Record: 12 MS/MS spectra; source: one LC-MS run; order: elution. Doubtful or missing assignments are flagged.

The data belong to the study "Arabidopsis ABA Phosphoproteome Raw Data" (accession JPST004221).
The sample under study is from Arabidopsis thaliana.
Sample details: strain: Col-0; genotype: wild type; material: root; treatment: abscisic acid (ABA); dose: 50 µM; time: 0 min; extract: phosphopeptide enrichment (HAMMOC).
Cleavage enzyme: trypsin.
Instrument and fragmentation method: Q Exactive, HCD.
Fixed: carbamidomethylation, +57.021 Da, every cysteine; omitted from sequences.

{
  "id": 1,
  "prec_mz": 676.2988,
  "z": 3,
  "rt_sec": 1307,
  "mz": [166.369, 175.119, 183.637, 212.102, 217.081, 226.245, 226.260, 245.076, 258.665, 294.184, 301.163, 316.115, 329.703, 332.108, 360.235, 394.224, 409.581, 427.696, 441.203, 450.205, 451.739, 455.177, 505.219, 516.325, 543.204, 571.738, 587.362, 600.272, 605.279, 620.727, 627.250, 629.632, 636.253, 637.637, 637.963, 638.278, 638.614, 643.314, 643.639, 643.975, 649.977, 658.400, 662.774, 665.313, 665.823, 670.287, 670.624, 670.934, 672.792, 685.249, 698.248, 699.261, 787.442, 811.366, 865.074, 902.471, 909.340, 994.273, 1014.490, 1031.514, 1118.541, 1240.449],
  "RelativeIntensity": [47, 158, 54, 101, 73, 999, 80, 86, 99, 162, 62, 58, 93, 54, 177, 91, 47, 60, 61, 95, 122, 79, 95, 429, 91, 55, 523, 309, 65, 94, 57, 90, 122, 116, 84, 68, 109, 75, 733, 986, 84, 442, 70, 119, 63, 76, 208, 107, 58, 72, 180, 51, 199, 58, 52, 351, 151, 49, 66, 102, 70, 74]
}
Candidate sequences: {"SGRTS[Phospho]EPNSEDEAAGVGKR": "tentative", "SGRT[Phospho]SEPNSEDEAAGVGKR": "speculative", "S[Phospho]GRTSEPNSEDEAAGVGKR": "speculative"}
Positional isomers that this scan does not fully resolve.
Measured neutral mass: 2025.875 Da
Peak assignments for the first candidate: y1 = 175.119; int(PN) = 212.102; int(SE) = 217.081; int(ED) = 245.076; y5 2+ = 258.665; y6 2+ = 294.184; b3 = 301.163; int(DEA) = 316.115; y7 2+ = 329.703; int(SED) = 332.108; y3 = 360.235; y8 2+ = 394.224; y9 2+ = 451.739; b8 2+ = 455.177; y5 = 516.325; int(PNSED) = 543.204; b11-H3PO4 2+ = 571.738; y6 = 587.362; b6-H3PO4 = 600.272; b11 2+ = 620.727; b12-H3PO4 2+ = 636.253; precursor-H3PO4 3+ = 643.639; precursor-H3PO4 3+ iso1 = 643.975; y7 = 658.400; precursor-NH3 3+ = 670.624; b12 2+ = 685.249; b6 = 698.248; y8 = 787.442; b8-H3PO4 = 811.366; y9 = 902.471; b8 = 909.340; y10-NH3 = 1014.490; y10 = 1031.514; y11 = 1118.541; b11 = 1240.449

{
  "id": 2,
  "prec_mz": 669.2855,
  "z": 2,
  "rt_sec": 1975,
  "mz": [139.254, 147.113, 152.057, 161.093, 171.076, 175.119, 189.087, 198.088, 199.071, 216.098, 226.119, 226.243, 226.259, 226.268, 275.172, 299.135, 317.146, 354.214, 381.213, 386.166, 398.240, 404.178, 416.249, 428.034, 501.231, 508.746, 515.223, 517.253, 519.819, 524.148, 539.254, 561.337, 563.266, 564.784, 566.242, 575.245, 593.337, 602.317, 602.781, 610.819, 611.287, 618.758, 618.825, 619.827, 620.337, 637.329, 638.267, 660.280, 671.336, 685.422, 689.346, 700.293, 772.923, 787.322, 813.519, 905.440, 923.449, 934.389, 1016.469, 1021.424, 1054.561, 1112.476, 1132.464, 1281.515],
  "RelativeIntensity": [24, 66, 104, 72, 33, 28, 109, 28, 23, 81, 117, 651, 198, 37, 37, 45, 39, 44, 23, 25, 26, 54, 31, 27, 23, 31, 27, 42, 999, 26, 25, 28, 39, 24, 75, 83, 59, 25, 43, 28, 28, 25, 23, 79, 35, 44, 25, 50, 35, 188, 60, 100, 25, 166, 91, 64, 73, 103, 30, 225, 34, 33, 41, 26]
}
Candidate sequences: {"TSQSFSGESS[Phospho]IK": "tentative", "TSQSFSGES[Phospho]SIK": "tentative"}
Positional isomers that this scan does not fully resolve.
Measured neutral mass: 1336.556 Da
Peak assignments for the first candidate: y1 = 147.113; a2 = 161.093; b2-H2O = 171.076; b2 = 189.087; b3-H2O = 299.135; b3 = 317.146; b4-H2O = 386.166; b4 = 404.178; y4-H3PO4 = 416.249; y10-H2O 2+ = 566.242; y10 2+ = 575.245; y6-H3PO4 = 602.317; y11 2+ = 618.758; precursor-H2O 2+ = 660.280; y7-H3PO4 = 689.346; y6 = 700.293; y7 = 787.322; y9-H3PO4 = 923.449; y8 = 934.389; y9 = 1021.424; y10-NH3 = 1132.464

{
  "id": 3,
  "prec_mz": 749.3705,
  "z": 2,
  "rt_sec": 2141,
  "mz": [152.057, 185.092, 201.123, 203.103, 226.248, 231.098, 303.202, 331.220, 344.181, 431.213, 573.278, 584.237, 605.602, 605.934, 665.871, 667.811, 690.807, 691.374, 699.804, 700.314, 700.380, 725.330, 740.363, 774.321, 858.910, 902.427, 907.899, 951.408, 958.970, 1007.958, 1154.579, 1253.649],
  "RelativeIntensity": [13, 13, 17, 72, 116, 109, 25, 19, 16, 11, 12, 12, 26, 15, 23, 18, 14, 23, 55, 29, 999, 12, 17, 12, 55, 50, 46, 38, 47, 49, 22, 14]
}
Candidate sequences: {"S[Phospho]RVETPTGSTVGVK": "tentative", "SRVET[Phospho]PTGSTVGVK": "speculative", "SRVETPTGS[Phospho]TVGVK": "speculative"}
Positional isomers that this scan does not fully resolve.
Measured neutral mass: 1496.726 Da
Peak assignments for the first candidate: int(TV) = 201.123; int(ET-CO) = 203.103; int(ET) = 231.098; y3 = 303.202; y13 2+ = 665.871; b13-NH3 2+ = 667.811; precursor-H3PO4 2+ = 700.380; precursor-H2O 2+ = 740.363; b12-H3PO4 = 1154.579; b13-H3PO4 = 1253.649

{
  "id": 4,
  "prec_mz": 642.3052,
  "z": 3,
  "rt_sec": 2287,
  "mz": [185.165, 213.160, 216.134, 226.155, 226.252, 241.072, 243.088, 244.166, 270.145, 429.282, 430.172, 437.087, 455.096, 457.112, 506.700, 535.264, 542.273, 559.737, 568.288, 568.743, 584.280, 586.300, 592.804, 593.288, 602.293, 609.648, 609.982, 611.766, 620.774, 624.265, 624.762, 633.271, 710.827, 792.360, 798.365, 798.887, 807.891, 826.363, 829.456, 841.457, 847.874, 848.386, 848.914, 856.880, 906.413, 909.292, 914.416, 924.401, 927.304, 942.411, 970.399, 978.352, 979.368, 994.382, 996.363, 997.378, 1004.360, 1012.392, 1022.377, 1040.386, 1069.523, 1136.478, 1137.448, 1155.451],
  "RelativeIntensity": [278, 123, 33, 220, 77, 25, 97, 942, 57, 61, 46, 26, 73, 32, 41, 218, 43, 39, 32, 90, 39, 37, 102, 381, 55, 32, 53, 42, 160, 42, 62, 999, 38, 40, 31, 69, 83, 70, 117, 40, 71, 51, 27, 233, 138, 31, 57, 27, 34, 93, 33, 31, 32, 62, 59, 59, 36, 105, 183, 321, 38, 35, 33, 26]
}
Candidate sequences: {"IVEYHIQESETS[Phospho]PGKK": "fair", "IVEYHIQESET[Phospho]SPGKK": "speculative"}
Positional isomers that this scan does not fully resolve.
Measured neutral mass: 1923.894 Da
Peak assignments for the first candidate: a2 = 185.165; b2 = 213.160; y4 = 429.282; precursor-H3PO4 3+ = 609.648; precursor-H3PO4 3+ iso1 = 609.982; y12 2+ = 710.827; y13 2+ = 792.360; y14-H3PO4 2+ = 807.891; y7 = 826.363; y14-H2O 2+ = 847.874; y14 2+ = 856.880; y15 2+ = 906.413

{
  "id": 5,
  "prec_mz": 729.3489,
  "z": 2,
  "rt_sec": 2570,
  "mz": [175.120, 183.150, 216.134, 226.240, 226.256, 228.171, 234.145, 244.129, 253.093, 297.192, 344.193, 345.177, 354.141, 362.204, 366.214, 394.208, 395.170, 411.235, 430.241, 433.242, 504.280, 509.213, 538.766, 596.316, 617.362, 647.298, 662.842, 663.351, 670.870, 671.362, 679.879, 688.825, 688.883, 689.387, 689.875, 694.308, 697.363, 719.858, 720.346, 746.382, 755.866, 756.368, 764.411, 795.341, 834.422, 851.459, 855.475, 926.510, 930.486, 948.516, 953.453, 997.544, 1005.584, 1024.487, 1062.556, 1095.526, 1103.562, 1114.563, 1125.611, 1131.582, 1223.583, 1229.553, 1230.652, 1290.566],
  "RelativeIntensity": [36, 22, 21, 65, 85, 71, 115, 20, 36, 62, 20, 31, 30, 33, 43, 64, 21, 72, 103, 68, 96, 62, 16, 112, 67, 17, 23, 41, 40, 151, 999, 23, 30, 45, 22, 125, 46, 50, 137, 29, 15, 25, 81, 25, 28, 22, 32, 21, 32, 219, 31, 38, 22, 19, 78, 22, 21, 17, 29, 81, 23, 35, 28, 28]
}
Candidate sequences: {"GLLNQHTPS[Phospho]PSAR": "firm"}
Bond coverage: 4 of 12
Measured neutral mass: 1456.683 Da
Peak assignments: y1 = 175.120; y4 = 430.241; y10-H3PO4 2+ = 538.766; y6-H3PO4 = 596.316; b6 = 663.351; y7-H3PO4 = 697.363; precursor-H2O 2+ = 720.346; b7 = 764.411; y7 = 795.341; y8-H3PO4 = 834.422; b9-H3PO4 = 930.486; b11-H3PO4 = 1114.563

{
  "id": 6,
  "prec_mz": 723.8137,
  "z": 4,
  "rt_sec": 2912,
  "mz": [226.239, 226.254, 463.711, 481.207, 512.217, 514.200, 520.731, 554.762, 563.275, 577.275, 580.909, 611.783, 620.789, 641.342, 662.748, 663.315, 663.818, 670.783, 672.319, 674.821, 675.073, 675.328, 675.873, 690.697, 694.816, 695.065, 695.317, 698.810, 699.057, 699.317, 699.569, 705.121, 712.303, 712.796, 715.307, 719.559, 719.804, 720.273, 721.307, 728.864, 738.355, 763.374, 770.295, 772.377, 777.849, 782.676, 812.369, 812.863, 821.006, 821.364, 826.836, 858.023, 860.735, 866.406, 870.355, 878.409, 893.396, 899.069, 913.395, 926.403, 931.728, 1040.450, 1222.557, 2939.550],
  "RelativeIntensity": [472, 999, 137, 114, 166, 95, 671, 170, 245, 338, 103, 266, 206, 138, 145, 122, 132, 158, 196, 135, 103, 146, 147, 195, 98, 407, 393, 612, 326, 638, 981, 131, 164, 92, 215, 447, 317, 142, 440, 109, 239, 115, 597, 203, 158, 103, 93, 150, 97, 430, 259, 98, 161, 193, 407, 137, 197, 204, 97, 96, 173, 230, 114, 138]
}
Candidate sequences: {"VGFQNHNENLSITNADKS[Phospho]SDRNS[Phospho]GK": "tentative", "VGFQNHNENLSITNADKSS[Phospho]DRNS[Phospho]GK": "speculative", "VGFQNHNENLSITNADKS[Phospho]S[Phospho]DRNSGK": "speculative"}
Positional isomers that this scan does not fully resolve.
Measured neutral mass: 2891.226 Da
Peak assignments for the first candidate: b8 2+ = 463.711; b9-NH3 2+ = 512.217; b9 2+ = 520.731; b10 2+ = 577.275; b11-H2O 2+ = 611.783; b11 2+ = 620.789; y11 2+ = 662.748; y12-H3PO4 2+ = 670.783; precursor-H3PO4 4+ = 699.317; precursor-H3PO4 4+ iso1 = 699.569; precursor-NH3 4+ = 719.559; precursor-NH3 4+ iso1 = 719.804; y13-H3PO4 2+ = 721.307; y13 2+ = 770.295; y14-H3PO4 2+ = 777.849; y21 3+ = 821.006; y15-H3PO4 2+ = 821.364; y14 2+ = 826.836; y15 2+ = 870.355; b8 = 926.403; y24 3+ = 931.728; b9 = 1040.450; b11-H2O = 1222.557

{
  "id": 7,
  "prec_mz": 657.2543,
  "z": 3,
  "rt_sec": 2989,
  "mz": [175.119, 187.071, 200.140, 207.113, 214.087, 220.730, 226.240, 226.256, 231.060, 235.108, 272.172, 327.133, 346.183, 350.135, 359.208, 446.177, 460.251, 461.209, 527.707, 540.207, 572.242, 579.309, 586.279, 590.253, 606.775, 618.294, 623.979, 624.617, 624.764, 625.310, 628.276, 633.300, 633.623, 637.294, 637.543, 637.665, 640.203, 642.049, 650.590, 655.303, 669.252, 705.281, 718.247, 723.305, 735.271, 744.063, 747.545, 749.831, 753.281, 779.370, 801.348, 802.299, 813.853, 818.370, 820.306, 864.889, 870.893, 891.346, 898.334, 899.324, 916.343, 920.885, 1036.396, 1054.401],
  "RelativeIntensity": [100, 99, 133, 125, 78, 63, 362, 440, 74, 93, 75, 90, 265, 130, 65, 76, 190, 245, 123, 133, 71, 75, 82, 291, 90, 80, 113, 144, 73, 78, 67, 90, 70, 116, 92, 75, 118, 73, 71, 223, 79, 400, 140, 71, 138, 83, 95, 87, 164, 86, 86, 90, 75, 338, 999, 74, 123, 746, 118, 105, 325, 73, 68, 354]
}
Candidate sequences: {"QNS[Phospho]ETLYYADDEDGNR": "fair", "QNSET[Phospho]LYYADDEDGNR": "speculative"}
Positional isomers that this scan does not fully resolve.
Measured neutral mass: 1968.741 Da
Peak assignments for the first candidate: y1 = 175.119; int(AD) = 187.071; int(YA-CO) = 207.113; int(DD) = 231.060; int(YA) = 235.108; int(YY) = 327.133; y3 = 346.183; int(YAD) = 350.135; y8 2+ = 446.177; y4 = 461.209; y9 2+ = 527.707; y5-H2O = 572.242; y5 = 590.253; b5 = 640.203; b6-H3PO4 = 655.303; y6 = 705.281; b6-H2O = 735.271; b6 = 753.281; y7-H2O = 802.299; b7-H3PO4 = 818.370; y7 = 820.306; y8 = 891.346; b7-H2O = 898.334; b7-NH3 = 899.324; b7 = 916.343; y9-H2O = 1036.396; y9 = 1054.401

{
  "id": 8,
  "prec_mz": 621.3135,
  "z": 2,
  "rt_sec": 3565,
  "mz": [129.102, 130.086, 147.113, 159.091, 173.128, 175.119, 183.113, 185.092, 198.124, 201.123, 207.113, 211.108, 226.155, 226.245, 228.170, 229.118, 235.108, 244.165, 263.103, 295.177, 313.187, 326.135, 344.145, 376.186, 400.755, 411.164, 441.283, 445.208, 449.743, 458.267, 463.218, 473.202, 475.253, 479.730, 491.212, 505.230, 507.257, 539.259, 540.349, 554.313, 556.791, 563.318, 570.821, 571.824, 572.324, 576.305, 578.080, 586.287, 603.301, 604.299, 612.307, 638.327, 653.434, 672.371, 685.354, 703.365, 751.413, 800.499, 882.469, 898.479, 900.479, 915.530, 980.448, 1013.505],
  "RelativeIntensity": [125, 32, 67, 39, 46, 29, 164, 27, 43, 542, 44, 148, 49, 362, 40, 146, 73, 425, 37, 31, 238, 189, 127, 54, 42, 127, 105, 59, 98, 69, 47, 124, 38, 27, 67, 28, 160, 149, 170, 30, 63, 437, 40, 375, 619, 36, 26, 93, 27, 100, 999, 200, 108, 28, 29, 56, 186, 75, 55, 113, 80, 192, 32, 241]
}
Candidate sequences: {"EVDFLVKS[Phospho]PK": "firm"}
Bond coverage: 9 of 9
Measured neutral mass: 1240.612 Da
Peak assignments: y1-H2O = 129.102; y1-NH3 = 130.086; y1 = 147.113; a2 = 201.123; b2-H2O = 211.108; y2-H2O = 226.155; int(VK) = 228.170; b2 = 229.118; int(DF-CO) = 235.108; y2 = 244.165; int(DF) = 263.103; y3-H3PO4 = 313.187; b3-H2O = 326.135; b3 = 344.145; int(DFL) = 376.186; y7-H3PO4 2+ = 400.755; y3 = 411.164; y4-H3PO4 = 441.283; y7 2+ = 449.743; y8-H3PO4 2+ = 458.267; a4 = 463.218; b4-H2O = 473.202; int(VDFL) = 475.253; b4 = 491.212; y8 2+ = 507.257; y4 = 539.259; y5-H3PO4 = 540.349; y9 2+ = 556.791; precursor-H3PO4 2+ = 572.324; a5 = 576.305; b5-H2O = 586.287; b5 = 604.299; precursor-H2O 2+ = 612.307; y5 = 638.327; y6-H3PO4 = 653.434; b6-H2O = 685.354; b6 = 703.365; y6 = 751.413; y7-H3PO4 = 800.499; y7 = 898.479; b8-H3PO4 = 900.479; y8-H3PO4 = 915.530; b8-H2O = 980.448; y8 = 1013.505

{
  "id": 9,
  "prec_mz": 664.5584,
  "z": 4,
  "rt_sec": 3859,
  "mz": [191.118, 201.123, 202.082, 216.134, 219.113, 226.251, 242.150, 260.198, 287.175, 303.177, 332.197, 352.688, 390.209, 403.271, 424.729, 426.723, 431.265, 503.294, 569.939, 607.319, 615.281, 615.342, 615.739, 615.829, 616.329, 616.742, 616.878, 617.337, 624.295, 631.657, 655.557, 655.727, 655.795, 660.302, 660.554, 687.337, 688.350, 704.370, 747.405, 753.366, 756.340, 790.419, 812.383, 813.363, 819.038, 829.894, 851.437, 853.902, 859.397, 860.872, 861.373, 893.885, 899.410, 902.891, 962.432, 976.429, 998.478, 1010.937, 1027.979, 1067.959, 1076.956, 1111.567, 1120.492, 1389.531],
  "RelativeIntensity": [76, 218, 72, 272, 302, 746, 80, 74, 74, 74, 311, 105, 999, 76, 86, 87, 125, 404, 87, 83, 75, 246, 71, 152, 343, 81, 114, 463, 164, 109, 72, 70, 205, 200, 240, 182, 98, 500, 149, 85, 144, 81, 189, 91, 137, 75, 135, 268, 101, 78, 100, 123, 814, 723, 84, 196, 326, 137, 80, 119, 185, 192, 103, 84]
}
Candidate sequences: {"SLSKPSFTSGTRGS[Phospho]ESDFSNLSQR": "tentative", "SLSKPSFTS[Phospho]GTRGSESDFSNLSQR": "speculative", "SLSKPSFTSGT[Phospho]RGSESDFSNLSQR": "speculative"}
Positional isomers that this scan does not fully resolve.
Measured neutral mass: 2654.204 Da
Peak assignments for the first candidate: b2 = 201.123; int(SN) = 202.082; int(SK) = 216.134; y2 = 303.177; y6 2+ = 352.688; y3 = 390.209; b8 2+ = 424.729; y4 = 503.294; b12-H2O 2+ = 616.329; y5 = 617.337; precursor-NH3 4+ = 660.302; precursor-NH3 4+ iso1 = 660.554; y6-NH3 = 687.337; b14-H3PO4 2+ = 688.350; y6 = 704.370; b7 = 747.405; y22 3+ = 819.038; y7 = 851.437; b17-H3PO4 2+ = 853.902; y15 2+ = 860.872; y15 2+ iso1 = 861.373; b17-H2O 2+ = 893.885; b17 2+ = 902.891; b18 2+ = 976.429; b19-H2O 2+ = 1010.937; b20-H3PO4 2+ = 1027.979; b20-H2O 2+ = 1067.959; b20 2+ = 1076.956; y20 2+ = 1120.492; y12-NH3 = 1389.531

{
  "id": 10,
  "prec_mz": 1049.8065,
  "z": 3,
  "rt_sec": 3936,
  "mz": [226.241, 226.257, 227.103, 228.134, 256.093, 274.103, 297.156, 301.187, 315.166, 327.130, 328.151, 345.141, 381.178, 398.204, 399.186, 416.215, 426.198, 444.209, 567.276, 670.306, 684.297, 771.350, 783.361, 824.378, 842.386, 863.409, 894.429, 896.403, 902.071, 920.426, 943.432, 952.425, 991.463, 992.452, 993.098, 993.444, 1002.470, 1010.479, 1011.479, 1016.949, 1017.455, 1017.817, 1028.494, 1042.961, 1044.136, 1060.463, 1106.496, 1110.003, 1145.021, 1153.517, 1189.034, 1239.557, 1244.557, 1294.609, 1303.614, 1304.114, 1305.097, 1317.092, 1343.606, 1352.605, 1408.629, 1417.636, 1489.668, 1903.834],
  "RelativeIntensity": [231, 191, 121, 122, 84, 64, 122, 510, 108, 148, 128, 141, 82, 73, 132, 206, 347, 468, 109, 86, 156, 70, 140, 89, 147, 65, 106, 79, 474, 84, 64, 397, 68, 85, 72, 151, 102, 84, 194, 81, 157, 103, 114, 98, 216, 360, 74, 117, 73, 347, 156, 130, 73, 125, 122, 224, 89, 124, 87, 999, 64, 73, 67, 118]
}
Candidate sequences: {"VAGSEPETASVSEPTENVEQDAHVTTT[Phospho]PGK": "tentative", "VAGSEPETASVSEPTENVEQDAHVT[Phospho]TTPGK": "speculative", "VAGSEPETASVSEPTENVEQDAHVTT[Phospho]TPGK": "speculative"}
Positional isomers that this scan does not fully resolve.
Measured neutral mass: 3146.398 Da
Peak assignments for the first candidate: int(EP) = 227.103; b3 = 228.134; int(GSE-H2O) = 256.093; int(GSE) = 274.103; b4-H2O = 297.156; y3 = 301.187; b4 = 315.166; int(TEN-H2O) = 327.130; int(PET) = 328.151; int(TEN) = 345.141; int(PETA) = 399.186; a5 = 416.215; b5-H2O = 426.198; b5 = 444.209; b7 = 670.306; y6 = 684.297; b8 = 771.350; y7 = 783.361; b9-H2O = 824.378; b9 = 842.386; y8 = 920.426; y17-H2O 2+ = 943.432; y17 2+ = 952.425; y9 = 991.463; y28 3+ = 993.098; b11-H2O = 1010.479; y19-H3PO4 2+ = 1011.479; y18 2+ = 1016.949; y18 2+ iso1 = 1017.455; b11 = 1028.494; precursor-NH3 3+ = 1044.136; y19 2+ = 1060.463; y10 = 1106.496; y20 2+ = 1110.003; y21 2+ = 1153.517; y22 2+ = 1189.034; y23 2+ = 1239.557; b13 = 1244.557; y25-H3PO4 2+ = 1303.614; y25-H3PO4 2+ iso1 = 1304.114; y25-H2O 2+ = 1343.606; y25 2+ = 1352.605; y17 = 1903.834

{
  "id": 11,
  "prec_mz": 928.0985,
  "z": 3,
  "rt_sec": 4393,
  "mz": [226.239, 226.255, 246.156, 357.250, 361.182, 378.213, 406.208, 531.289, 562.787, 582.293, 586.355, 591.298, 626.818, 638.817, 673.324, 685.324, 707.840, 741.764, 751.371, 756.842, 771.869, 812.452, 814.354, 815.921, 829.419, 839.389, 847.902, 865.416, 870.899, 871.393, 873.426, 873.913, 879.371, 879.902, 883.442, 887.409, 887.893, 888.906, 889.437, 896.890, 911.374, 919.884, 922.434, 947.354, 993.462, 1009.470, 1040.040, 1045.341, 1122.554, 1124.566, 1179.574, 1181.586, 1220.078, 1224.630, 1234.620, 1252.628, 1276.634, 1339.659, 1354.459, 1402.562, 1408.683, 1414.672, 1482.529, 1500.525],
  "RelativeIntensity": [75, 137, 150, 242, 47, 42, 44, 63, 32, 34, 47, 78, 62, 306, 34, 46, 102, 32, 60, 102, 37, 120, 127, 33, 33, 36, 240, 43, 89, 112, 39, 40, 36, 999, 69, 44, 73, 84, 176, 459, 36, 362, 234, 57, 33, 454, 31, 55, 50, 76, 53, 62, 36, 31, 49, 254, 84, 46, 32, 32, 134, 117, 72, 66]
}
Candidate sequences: {"EGASPSRPASALGASS[Phospho]PGISGNGYGLDAR": "firm"}
Bond coverage: 15 of 28
Measured neutral mass: 2781.274 Da
Peak assignments: y2 = 246.156; y3 = 361.182; y5 = 531.289; b12 2+ = 562.787; b13-H2O 2+ = 582.293; b13 2+ = 591.298; b14 2+ = 626.818; y13 2+ = 638.817; y14-H3PO4 2+ = 673.324; b7 = 685.324; y7 = 751.371; y8 = 865.416; b19 2+ = 887.409; y9 = 922.434; y10 = 1009.470; y11 = 1122.554; b12 = 1124.566; y12 = 1179.574; b13 = 1181.586; b27-H3PO4 2+ = 1220.078; a14 = 1224.630; b14-H2O = 1234.620; b14 = 1252.628; y13 = 1276.634; b15 = 1339.659; b16-H3PO4 = 1408.683

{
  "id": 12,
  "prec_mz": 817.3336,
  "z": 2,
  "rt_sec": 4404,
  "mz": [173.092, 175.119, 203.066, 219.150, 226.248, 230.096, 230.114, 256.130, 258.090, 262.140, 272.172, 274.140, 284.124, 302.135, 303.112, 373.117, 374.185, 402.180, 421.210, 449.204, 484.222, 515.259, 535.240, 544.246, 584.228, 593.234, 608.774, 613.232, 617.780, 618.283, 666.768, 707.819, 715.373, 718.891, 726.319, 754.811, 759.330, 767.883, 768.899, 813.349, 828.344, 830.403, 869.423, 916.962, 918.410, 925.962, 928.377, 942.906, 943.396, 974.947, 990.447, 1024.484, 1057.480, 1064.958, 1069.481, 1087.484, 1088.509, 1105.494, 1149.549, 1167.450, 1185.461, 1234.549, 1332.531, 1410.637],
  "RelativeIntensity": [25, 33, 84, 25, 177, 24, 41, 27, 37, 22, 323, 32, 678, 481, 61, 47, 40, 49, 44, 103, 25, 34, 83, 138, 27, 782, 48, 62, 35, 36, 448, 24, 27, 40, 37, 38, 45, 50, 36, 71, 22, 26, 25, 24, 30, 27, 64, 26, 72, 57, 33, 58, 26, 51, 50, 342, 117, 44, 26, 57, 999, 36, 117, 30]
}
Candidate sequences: {"DSVFPCDSLSSS[Phospho]PR": "fair", "DSVFPCDSLS[Phospho]SSPR": "speculative", "DSVFPCDSLSS[Phospho]SPR": "speculative"}
Positional isomers that this scan does not fully resolve.
Measured neutral mass: 1632.653 Da
Peak assignments for the first candidate: y1 = 175.119; b2 = 203.066; int(PC-CO) = 230.096; int(PC) = 258.090; y2 = 272.172; a3 = 274.140; b3-H2O = 284.124; b3 = 302.135; int(PCD) = 373.117; a4 = 421.210; b4 = 449.204; y5-H3PO4 = 515.259; y10-H3PO4 2+ = 544.246; y10-H2O 2+ = 584.228; y10 2+ = 593.234; y5 = 613.232; y11-H3PO4 2+ = 617.780; y11-H3PO4 2+ iso1 = 618.283; y11 2+ = 666.768; y7-H3PO4 = 715.373; y6 = 726.319; y7 = 813.349; y8-H3PO4 = 830.403; y8 = 928.377; y10-H3PO4 = 1087.484; y10-H2O = 1167.450; y10 = 1185.461; y11-H3PO4 = 1234.549; y11 = 1332.531